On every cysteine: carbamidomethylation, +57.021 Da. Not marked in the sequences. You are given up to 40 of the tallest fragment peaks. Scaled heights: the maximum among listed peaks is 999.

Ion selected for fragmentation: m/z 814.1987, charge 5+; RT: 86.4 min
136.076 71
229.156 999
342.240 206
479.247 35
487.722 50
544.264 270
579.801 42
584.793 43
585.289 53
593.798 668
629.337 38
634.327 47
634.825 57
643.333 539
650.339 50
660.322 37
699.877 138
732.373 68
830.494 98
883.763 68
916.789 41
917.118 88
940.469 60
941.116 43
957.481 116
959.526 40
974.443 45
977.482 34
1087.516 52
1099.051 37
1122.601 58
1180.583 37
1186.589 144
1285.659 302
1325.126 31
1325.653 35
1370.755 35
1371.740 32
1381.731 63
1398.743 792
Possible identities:
- LYRPDSPQYQAVSMAYGEHLMQEHLYEPAGLVFAR (prob. 0.90)
Modifications: none; Elemental formula: C184H272N48O53S2; Calculated monoisotopic mass: 4065.9506 Da; Matched intensity: 16%
Peak assignments: 957.481 b8, 830.494 y8, 917.118 y24^3+ M+1, 136.076 immonium Y, 732.373 b6, 883.763 y23^3+, 940.469 y25^3+, 1122.601 y10, 916.789 y24^3+, 959.526 y9, 1099.051 y19^2+, 660.322 b11^2+, 1180.583 y20^2+, 479.247 b8^2+, 1325.126 y23^2+

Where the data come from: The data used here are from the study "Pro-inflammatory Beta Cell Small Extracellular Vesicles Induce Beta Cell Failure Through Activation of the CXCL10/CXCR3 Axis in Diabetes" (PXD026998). The specimen is from Mus musculus. Conditions of this sample: strain: MIN6; material: small extracellular vesicles from beta cells; treatment: pro-inflammatory cytokines. Proteins were subjected to digestion with trypsin. The spectra come from Orbitrap Fusion Lumos, and fragmentation was by HCD.